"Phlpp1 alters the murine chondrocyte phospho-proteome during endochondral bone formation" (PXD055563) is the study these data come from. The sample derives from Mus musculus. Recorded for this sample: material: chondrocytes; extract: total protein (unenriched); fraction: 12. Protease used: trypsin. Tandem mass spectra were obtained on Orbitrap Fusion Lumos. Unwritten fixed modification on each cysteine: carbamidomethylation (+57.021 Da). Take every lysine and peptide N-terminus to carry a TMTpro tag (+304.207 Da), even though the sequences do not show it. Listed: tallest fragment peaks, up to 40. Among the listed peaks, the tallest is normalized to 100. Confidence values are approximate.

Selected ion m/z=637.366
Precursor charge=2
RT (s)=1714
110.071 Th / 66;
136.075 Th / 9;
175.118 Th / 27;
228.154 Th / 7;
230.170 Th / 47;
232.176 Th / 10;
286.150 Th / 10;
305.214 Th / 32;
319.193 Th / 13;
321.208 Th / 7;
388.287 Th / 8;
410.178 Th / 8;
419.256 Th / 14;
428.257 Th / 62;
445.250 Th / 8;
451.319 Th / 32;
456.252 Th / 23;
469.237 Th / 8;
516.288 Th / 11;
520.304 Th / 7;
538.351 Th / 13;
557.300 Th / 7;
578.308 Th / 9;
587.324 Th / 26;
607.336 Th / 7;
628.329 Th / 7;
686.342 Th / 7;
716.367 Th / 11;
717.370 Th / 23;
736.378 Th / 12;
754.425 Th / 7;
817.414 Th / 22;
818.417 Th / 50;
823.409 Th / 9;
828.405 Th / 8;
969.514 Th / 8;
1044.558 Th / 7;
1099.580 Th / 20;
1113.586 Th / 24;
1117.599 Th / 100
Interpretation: GSASSEK 0.60; GSASESK 0.20; anything else 0.20
These differ by one swap of neighbours.
Measured neutral mass: 1272.717 Da
Fragment ions for the leading candidate:
- whole tag, 305.214
- y1, 451.319
- b3, 520.304
- b4, 607.336
- y4, 754.425
- b6, 823.409